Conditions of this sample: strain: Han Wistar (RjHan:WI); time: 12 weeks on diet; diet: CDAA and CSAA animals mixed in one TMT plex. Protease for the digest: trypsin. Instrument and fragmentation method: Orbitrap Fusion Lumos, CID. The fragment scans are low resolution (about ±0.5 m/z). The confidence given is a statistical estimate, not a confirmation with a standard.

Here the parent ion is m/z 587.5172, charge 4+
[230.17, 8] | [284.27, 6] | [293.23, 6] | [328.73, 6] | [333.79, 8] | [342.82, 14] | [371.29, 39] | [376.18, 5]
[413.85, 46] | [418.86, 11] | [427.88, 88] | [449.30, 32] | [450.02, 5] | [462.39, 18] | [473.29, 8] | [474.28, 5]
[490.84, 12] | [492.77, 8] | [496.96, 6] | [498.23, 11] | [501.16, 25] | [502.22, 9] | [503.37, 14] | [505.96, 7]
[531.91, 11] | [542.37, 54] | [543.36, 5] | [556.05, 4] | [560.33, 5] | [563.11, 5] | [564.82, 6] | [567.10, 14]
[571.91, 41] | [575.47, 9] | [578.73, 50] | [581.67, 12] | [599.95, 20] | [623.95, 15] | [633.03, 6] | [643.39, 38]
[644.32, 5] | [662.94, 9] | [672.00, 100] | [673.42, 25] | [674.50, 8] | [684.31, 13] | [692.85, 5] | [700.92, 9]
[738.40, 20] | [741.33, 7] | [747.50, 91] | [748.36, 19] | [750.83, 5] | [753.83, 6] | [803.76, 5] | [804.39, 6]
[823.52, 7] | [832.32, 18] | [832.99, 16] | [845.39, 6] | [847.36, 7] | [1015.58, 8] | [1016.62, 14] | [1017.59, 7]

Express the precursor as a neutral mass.
(m/z − 1.00728) × 4 = 2346.040 Da.

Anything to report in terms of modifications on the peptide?
Yes, it bears a TMT 6/10/11-plex tag on the N-terminus and trioxidation on C7.

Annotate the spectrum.
y11(2+)	672.00
y12(2+)	747.50
b6(2+)	427.88
y8(2+)	542.37
b5(2+)	371.29
y10(2+)	643.39
b12(3+)	501.16
b11-H2O(2+)	673.42
y9(2+)	599.95
y12-H2O(2+)	738.40
y14(2+) or b13(2+)	832.32
b10-H2O(2+)	623.95
b4(2+) or y5(2+)	342.82
b7(2+)	503.37
y5 or b4	684.31
b8(2+)	531.91
y4 or b2	498.23
b9(2+)	575.47
y11-H2O(2+) or y17(3+)	662.94
y7(2+) or y12-H2O(3+)	492.77
y6	847.36
b5	741.33
b10(2+)	633.03
b3(2+)	293.23
y13(2+)	803.76
b12(2+)	750.83

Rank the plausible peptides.
[TMT6plex]-MHSVGIC[Trioxidation]GSDVHYWEHGR (fairly high)

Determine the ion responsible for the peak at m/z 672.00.
The peak at m/z 672.00 is y11(2+): the last 11 residues (GSDVHYWEHGR), charge 2+.

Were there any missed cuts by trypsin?
There are none.